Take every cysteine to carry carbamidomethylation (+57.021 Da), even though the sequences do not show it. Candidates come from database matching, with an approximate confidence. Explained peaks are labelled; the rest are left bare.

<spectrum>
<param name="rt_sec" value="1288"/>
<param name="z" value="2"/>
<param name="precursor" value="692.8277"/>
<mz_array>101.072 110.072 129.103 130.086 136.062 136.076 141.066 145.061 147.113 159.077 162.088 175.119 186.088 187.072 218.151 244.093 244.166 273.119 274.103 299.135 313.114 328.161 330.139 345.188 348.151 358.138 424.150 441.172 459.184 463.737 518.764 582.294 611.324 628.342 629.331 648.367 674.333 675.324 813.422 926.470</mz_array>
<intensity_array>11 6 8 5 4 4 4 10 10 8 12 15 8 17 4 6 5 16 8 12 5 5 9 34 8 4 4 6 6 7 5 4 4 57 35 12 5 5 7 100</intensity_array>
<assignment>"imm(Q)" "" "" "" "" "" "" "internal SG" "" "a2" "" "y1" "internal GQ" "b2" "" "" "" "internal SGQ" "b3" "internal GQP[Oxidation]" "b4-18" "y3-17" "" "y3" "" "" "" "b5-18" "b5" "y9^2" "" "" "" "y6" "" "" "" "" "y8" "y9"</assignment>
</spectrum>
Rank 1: GESGQP[Oxidation]GQP[Oxidation]GLP[Oxidation]GR, 75%
Measured neutral mass: 1383.641 Da

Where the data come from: The study covers Caenorhabditis elegans and Homo sapiens. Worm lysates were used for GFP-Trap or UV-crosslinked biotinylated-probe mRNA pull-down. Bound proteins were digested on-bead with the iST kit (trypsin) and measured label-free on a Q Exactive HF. Proteolytic enzyme: trypsin. Fragment spectra were generated by HCD and measured on Q Exactive HF.